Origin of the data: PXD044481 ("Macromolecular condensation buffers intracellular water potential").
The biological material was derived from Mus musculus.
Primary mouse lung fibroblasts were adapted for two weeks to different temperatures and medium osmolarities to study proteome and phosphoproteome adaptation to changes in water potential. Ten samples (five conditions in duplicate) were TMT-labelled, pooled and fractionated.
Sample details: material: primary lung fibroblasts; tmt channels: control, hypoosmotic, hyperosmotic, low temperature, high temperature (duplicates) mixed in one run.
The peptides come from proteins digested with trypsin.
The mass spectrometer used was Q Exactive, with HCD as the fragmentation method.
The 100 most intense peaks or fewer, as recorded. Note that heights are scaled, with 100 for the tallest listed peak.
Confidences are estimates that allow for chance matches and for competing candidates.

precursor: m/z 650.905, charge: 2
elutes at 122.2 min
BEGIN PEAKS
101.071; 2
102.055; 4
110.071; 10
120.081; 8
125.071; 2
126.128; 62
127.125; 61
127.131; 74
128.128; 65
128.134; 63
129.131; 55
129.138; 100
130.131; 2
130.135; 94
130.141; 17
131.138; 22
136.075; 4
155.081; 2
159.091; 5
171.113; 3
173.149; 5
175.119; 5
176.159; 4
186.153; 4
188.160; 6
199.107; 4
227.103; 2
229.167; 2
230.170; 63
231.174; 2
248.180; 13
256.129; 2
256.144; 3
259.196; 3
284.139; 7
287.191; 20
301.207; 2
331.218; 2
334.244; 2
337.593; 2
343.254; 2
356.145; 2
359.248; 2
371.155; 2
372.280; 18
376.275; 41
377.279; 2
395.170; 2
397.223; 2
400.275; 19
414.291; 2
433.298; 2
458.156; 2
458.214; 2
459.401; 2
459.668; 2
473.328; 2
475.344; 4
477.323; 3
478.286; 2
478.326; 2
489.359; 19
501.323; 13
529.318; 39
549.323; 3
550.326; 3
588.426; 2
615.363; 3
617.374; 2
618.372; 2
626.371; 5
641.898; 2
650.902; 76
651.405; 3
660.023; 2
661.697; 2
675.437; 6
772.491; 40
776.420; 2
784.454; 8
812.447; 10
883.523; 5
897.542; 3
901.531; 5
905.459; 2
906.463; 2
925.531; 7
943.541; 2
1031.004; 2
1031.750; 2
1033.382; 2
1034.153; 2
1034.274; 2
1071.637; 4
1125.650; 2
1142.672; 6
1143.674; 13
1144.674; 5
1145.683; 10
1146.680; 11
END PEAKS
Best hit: [TMT6plex]-GIEPWLK[TMT6plex] (prob. 99%)
Chemical formula: C57[13C]8H103N11[15N]2O14
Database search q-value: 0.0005
Organism: Mus musculus
Neutral mass: 1299.795 Da
Residues whose order the peaks leave open: none
Fragment annotation: 102.055 (Imm-E); 126.128 (reporter); 127.125 (reporter); 127.131 (reporter); 128.128 (reporter); 128.134 (reporter); 129.131 (reporter); 129.138 (reporter); 130.131 (reporter); 130.135 (reporter); 130.141 (reporter); 131.138 (reporter); 159.091 (Imm-W); 199.107 (int. EP-CO); 227.103 (int. EP); 230.170 (cleaved tag); 231.174 (cleaved tag 13C); 256.144 (int. PW-CO); 259.196 (a_1); 284.139 (int. PW); 287.191 (b_1); 359.248 (y_1-NH3); 372.280 (a_2); 376.275 (y_1); 377.279 (y_1 13C); 397.223 (int. PWL); 400.275 (b_2); 489.359 (y_2); 501.323 (a_3); 529.318 (b_3); 626.371 (b_4); 641.898 (p-H2O(2+)); 650.902 (p(2+)); 651.405 (p(2+) 13C); 675.437 (y_3); 772.491 (y_4); 784.454 (a_5); 812.447 (b_5); 883.523 (y_5-H2O); 897.542 (a_6); 901.531 (y_5); 925.531 (b_6)